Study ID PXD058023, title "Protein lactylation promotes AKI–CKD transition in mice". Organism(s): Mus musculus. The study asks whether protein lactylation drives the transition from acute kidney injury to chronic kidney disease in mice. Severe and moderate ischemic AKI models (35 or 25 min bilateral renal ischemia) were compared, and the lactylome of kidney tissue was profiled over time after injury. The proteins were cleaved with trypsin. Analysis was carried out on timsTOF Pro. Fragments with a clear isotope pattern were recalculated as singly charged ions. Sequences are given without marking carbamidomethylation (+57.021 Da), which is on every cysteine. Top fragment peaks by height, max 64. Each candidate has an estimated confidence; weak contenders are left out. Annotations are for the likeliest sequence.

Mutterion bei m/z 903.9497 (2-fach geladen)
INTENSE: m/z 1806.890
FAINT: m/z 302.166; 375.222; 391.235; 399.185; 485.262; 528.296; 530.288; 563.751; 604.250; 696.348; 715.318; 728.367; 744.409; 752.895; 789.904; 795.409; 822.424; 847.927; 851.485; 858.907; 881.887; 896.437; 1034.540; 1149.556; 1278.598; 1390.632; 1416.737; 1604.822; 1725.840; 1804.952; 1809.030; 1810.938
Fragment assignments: 391.235 y3, 399.185 b4-H2O, 528.296 y4, 530.288 b5, 1034.540 y7, 1149.556 y8, 1604.822 y12, 1806.890 p
Candidates:
- DSTLLQDK(hib)YEHMLK	40%
- something else	60%
Measured neutral mass: 1805.885 Da